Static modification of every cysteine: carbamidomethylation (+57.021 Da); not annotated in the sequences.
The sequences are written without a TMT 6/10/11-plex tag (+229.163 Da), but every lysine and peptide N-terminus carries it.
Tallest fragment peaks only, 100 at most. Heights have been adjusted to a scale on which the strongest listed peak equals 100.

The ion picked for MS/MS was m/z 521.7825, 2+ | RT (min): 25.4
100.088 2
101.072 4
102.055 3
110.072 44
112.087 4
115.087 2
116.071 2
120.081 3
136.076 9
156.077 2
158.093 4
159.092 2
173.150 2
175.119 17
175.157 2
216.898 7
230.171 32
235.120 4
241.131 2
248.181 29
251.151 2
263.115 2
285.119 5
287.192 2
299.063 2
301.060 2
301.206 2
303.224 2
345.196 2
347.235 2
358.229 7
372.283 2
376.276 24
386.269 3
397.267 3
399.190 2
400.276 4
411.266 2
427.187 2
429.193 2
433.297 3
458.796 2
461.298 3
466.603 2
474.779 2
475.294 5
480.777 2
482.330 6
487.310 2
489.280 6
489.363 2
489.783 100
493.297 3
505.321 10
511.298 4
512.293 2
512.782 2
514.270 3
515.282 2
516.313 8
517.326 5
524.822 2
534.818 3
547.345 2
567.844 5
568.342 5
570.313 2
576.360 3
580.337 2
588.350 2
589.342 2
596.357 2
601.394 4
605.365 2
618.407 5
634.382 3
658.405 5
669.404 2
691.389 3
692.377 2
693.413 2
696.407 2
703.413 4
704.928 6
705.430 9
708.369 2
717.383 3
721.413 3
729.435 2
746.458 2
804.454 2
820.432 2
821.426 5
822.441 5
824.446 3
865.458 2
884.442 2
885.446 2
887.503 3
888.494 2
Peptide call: GIFSSM[+15.9949]R 0.90
Mods: oxidation on M6
Formula: C42[13C]4H76N11[15N]O13S
Theoretical neutral mass: 1041.5480 Da
Explained intensity: 34%
Bond coverage: 6 of 6
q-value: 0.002
Measured neutral mass: 1041.550 Da
Stretches of unproven order: none
Ion assignments:
- 112.087: R-NH3 immonium
- 120.081: F immonium
- 158.093: y1-NH3
- 175.119: y1
- 230.171: whole tag
- 287.192: b1
- 372.283: a2
- 400.276: b2
- 489.783: precursor-CH4SO(2+)
- 512.782: precursor-H2O(2+)
- 547.345: b3
- 634.382: b4
- 692.377: y6-CH4SO
- 693.413: a5
- 721.413: b5

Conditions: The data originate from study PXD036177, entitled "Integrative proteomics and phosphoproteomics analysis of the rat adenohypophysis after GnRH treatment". The sample is from Rattus norvegicus. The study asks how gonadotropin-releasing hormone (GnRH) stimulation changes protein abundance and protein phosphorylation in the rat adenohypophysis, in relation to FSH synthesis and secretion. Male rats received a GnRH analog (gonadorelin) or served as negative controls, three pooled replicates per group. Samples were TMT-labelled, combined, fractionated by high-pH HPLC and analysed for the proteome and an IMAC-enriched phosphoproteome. Recorded for this sample: material: adenohypophysis; multiplexed conditions: negative control and GnRH (gonadorelin) treated. Digestion protease: trypsin. Fragmentation: HCD; instrument: Q Exactive HF.